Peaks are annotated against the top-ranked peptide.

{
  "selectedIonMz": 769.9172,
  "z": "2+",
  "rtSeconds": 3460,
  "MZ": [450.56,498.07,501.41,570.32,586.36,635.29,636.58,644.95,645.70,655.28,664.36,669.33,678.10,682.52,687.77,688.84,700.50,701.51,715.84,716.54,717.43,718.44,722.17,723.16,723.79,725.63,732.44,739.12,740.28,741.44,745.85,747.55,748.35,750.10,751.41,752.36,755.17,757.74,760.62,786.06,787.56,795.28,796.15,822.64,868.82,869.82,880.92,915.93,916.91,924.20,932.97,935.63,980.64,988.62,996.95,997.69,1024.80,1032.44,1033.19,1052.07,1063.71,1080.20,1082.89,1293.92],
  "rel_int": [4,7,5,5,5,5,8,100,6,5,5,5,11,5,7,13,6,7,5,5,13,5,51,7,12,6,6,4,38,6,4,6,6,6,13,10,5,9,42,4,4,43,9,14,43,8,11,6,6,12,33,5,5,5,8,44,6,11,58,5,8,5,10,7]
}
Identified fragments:
501.41  y4
586.36  b5-H2O
644.95  y11²⁺
664.36  y5
688.84  y12²⁺
700.50  b6-NH3
717.43  b6
760.62  parent-H2O²⁺
787.56  b7-NH3
822.64  y7
935.63  y8
1063.71  y9
Plausible peptides:
1. YSPQQISAYILQK (confident, 99%)
Modified residues: none; Molecular formula: C71H111N17O21; Calculated monoisotopic mass: 1537.8140 Da; Error: +3.8 ppm; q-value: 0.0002; Neutral mass: 1537.820 Da; Stretches of unproven order: P3-Q4, S7-A8, I10-K13

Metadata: Organism(s): Acidithiobacillus caldus. Reference proteome of the acidophilic sulfur-oxidising bacterium Acidithiobacillus caldus grown axenically in continuous culture, part of a biomining project studying planktonic and biofilm cells of single and mixed acidophile cultures on chalcopyrite. Recorded for this sample: strain: DSM 8584; genome: GCF_000175575.2; setting: axenic continuous culture, 38 °C; medium: Mackintosh basal salt medium with 5 mM potassium tetrathionate, pH 2.0. Digestion protease: trypsin. MS instrument: LTQ Orbitrap Elite | fragmentation: CID. Fragments were measured at unit resolution, so match them within 0.5 m/z.